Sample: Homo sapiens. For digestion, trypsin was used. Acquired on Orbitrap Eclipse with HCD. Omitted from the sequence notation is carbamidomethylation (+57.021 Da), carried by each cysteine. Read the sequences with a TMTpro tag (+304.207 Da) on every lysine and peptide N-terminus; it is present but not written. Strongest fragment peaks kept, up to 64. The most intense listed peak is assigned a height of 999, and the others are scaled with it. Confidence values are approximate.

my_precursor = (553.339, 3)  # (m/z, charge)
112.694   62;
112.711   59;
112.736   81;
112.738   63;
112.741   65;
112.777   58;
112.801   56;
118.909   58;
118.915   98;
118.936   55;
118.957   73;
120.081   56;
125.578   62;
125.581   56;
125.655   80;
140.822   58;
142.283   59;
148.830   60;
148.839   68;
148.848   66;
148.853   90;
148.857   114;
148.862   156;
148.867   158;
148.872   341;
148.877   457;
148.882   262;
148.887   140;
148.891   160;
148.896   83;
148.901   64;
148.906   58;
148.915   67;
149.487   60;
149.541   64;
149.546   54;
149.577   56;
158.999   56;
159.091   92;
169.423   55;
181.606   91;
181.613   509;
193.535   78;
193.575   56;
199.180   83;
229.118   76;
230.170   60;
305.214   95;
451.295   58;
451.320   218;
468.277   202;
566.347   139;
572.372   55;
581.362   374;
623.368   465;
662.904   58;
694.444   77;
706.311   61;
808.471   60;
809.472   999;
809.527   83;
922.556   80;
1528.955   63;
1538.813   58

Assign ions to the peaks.
809.472 b4; 623.368 y3; 581.362 b2; 451.320 y1; 468.277 b1; 566.347 y2; 305.214 cleaved tag; 922.556 b5; 694.444 b3

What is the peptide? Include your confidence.
1) YILDIIGDK (0.99)